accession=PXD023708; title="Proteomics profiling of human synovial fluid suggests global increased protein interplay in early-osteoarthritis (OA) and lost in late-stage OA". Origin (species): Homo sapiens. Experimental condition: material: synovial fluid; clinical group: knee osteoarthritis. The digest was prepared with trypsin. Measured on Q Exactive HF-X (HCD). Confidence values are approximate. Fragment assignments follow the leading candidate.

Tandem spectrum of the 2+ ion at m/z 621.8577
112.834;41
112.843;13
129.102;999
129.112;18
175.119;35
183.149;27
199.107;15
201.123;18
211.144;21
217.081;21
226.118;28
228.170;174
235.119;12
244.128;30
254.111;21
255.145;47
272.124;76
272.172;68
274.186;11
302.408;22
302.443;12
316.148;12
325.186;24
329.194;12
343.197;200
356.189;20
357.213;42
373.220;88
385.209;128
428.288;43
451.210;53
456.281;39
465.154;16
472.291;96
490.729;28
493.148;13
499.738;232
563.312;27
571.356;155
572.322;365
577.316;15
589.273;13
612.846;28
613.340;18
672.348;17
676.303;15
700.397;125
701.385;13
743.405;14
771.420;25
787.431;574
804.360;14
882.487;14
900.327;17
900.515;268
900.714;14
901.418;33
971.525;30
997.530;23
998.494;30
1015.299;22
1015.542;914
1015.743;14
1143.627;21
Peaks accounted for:
ion	m/z
y(1) +R	175.119
y(2) +P	272.172
y(3) +T	373.220
y(4) +V	472.291
y(5) +V	571.356
y(6) +E	700.397
y(7) +S	787.431
y(8) +I	900.515
y(9) +D	1015.542
y(10) +K	1143.627
y(10)++	572.322
b(2) +VK	228.170
b(3) +D	343.197
b(4) +I	456.281
b(7) +SEV	771.420
y(2)-NH3	255.145
y(3)-NH3	356.189
y(9)-H2O	997.530
y(10)-H2O++	563.312
b(2)-NH3	211.144
b(3)-H2O	325.186
a(4)	428.288
parent-H2O++	612.846
parent-NH3++	613.340
internal TP	199.107
internal IS	201.123
internal SE	217.081
internal KD	244.128
internal DIS	316.148
internal KDI	357.213
imm R	129.112
Putative peptide: VKDISEVVTPR
Match probability: 99%
Mods: none
Elemental formula: C54H95N15O18
Theoretical neutral mass: 1241.6980 Da
Bond coverage: 10 of 10
Stretches of unproven order: none